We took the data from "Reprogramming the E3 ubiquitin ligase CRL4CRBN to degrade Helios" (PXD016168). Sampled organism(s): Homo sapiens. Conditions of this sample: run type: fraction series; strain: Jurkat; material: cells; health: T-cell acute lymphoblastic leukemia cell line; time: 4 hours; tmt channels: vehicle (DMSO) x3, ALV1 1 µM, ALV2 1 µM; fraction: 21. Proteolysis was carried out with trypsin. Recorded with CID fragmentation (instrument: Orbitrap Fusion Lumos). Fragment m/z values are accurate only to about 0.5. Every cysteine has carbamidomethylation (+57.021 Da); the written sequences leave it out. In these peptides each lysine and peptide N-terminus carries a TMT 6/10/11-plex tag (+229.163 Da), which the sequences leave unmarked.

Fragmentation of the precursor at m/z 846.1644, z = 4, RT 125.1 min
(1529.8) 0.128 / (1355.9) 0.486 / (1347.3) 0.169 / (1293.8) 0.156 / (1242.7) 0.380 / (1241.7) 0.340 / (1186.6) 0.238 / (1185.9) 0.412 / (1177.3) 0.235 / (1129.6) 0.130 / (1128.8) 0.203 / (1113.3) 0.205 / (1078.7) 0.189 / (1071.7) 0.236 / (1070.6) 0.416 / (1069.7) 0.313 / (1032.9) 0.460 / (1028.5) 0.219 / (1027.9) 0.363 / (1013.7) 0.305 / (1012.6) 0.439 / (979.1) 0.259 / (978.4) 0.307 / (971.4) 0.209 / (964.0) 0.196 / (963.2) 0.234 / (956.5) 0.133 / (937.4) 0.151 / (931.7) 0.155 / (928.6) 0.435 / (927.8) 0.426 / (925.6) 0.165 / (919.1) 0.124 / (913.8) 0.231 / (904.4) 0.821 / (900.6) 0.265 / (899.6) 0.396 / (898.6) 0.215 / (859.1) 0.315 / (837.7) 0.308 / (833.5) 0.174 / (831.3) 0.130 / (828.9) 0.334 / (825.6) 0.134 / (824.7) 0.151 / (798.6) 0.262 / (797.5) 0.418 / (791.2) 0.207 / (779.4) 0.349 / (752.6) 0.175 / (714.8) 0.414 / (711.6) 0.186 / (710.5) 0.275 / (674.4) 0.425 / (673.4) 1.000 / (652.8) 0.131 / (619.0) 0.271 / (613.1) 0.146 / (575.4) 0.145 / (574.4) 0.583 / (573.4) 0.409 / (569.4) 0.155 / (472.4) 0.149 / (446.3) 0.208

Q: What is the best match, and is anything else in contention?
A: TDQVPEINDWTHCVETSQSQSHTLAIR
Assignment confidence: 99%

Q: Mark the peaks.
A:
- b2, 446.3
- y4, 472.4
- y5, 573.4
- b3, 574.4
- b3 isotope, 575.4
- y16+++, 619.0
- b4, 673.4
- b4 isotope, 674.4
- y6, 710.5
- y7, 797.5
- y7 isotope, 798.6
- b12++, 833.5
- y15++, 859.1
- b6, 899.6
- b6 isotope, 900.6
- b13++, 913.8
- y8, 925.6
- y16++, 927.8
- b14++, 963.2
- y17++, 978.4
- y9 or b7, 1012.6
- b15++, 1027.9
- y19++, 1128.8
- y20++ or b18++, 1185.9
- b9, 1241.7

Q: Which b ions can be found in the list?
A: b2, b3, b4, b6, b9, b12, b13, b14 and b15.

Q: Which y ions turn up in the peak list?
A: y4, y5, y6, y7, y8, y15, y16, y17 and y19.

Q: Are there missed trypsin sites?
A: Zero missed sites.